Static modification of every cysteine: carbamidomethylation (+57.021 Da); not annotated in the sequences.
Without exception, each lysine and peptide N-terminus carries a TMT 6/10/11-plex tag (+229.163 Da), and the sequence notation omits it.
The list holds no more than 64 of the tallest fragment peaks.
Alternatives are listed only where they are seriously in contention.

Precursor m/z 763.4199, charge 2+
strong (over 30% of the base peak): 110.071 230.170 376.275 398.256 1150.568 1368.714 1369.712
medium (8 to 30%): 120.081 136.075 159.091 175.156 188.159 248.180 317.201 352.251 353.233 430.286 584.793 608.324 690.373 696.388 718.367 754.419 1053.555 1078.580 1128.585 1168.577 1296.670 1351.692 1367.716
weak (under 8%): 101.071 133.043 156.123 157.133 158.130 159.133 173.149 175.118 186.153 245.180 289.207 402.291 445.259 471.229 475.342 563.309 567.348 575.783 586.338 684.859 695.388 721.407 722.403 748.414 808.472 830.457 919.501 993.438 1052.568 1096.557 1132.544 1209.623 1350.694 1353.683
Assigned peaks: y1 +K = 376.275; y4 +FGD = 695.388; y5 +L = 808.472; y7 +HE(na) = 1096.557; b1 +S = 317.201; b2 +L = 430.286; b3 +H = 567.348; b4 +E(na) = 718.367; b8 = 1150.568; b8(2+) = 575.783; b8-H2O = 1132.544; a1 = 289.207; a2 = 402.291; a4 = 690.373; p-H2O(2+) = 754.419; imm(H) = 110.071; imm(F) = 120.081; intact tag = 230.170
Putative peptide: SLHELFGDK, carrying a sodium ion in place of a proton (+21.982 Da) at an undetermined site
ID confidence: 90%
From protein: Albumin (ALB, A0ABI7XGQ1)
Protein positions: 89-97
Organism: Felis catus
Precursor neutral mass: 1524.825 Da

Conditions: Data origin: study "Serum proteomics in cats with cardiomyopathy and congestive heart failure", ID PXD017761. The sample comes from Felis catus. The sample: material: serum. Digested with trypsin. The experiment used Q Exactive as its mass spectrometer.